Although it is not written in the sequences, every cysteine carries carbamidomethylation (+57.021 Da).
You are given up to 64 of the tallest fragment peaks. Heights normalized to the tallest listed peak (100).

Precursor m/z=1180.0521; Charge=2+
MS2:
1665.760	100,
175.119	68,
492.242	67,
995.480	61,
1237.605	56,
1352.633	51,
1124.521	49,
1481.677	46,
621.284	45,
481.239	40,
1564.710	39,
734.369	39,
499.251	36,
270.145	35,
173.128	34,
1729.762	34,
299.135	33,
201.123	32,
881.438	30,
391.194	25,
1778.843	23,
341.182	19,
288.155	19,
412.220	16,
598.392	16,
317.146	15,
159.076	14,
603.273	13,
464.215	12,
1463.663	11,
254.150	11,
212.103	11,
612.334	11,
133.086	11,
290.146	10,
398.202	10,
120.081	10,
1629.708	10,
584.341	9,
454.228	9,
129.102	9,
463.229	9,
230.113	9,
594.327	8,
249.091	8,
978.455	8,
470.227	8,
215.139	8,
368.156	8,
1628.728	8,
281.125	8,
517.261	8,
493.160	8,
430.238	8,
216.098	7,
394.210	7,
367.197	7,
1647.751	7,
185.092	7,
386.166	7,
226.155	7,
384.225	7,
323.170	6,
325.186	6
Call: SLSAGTITM(+15.99)EDLENFLETTDR 99%
Mods: oxidation on M9
Calculated mass: 2358.0897 Da
Precursor mass error: -0.0 ppm
Matched intensity: 78%
Observed mass: 2358.090 Da
Stretches of unproven order: S1-L2, A4-T6, T8-M9
Assigned peaks: 120.081 = imm. F, 159.076 = SA internal, 173.128 = a2, 175.119 = y1, 201.123 = b2, 212.103 = AGT-18 internal, 215.139 = TI internal, 216.098 = SAG internal, 230.113 = AGT internal, 249.091 = TM(+15.99) internal, 270.145 = b3-18, 288.155 = b3, 290.146 = y2, 317.146 = SAGT internal, 341.182 = b4-18, 391.194 = y3, 398.202 = b5-18, 492.242 = y4, 493.160 = TM(+15.99)ED internal, 499.251 = b6-18, 517.261 = b6, 603.273 = y5-18, 612.334 = b7-18, 621.284 = y5, 734.369 = y6, 881.438 = y7, 978.455 = y8-17, 995.480 = y8, 1124.521 = y9, 1237.605 = y10, 1352.633 = y11, 1463.663 = y12-18, 1481.677 = y12, 1564.710 = y13-64, 1665.760 = y14-64, 1729.762 = y14, 1778.843 = y15-64

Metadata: Species in the dataset: Spodoptera frugiperda and Trichoplusia ni. Experimental condition: strain: Sf21; material: cells; extract: tryptic peptides, high pH reversed-phase prefractionated; method: MaxQuant Andromeda peak list, HCD FTMS. Digestion of the proteins employed trypsin. Where isotope peaks gave a fragment's charge, it was converted to its singly charged m/z.